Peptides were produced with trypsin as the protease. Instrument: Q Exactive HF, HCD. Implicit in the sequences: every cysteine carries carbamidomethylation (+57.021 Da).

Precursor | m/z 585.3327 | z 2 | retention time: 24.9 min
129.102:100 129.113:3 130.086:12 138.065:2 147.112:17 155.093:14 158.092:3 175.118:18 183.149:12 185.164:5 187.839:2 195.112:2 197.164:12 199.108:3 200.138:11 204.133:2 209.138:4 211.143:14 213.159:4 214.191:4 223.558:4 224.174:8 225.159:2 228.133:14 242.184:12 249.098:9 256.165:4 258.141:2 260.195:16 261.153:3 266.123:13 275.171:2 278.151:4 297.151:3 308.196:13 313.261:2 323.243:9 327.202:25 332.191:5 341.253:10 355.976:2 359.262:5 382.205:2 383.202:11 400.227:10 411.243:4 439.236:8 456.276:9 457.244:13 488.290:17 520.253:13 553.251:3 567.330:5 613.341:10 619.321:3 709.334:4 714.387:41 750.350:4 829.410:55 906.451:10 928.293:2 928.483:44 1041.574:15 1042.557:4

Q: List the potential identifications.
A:
  KLVN(deam)TVNPGAR | very high, 99%

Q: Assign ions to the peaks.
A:
129.11 → immonium R
158.09 → y1-NH3
175.12 → y1
214.19 → a2
224.17 → b2-H2O
225.16 → b2-NH3
242.18 → b2
313.26 → a3
323.24 → b3-H2O
341.25 → b3
383.20 → y4-NH3
400.23 → y4
456.28 → b4
613.34 → y6
714.39 → y7
829.41 → y8
928.48 → y9
1041.57 → y10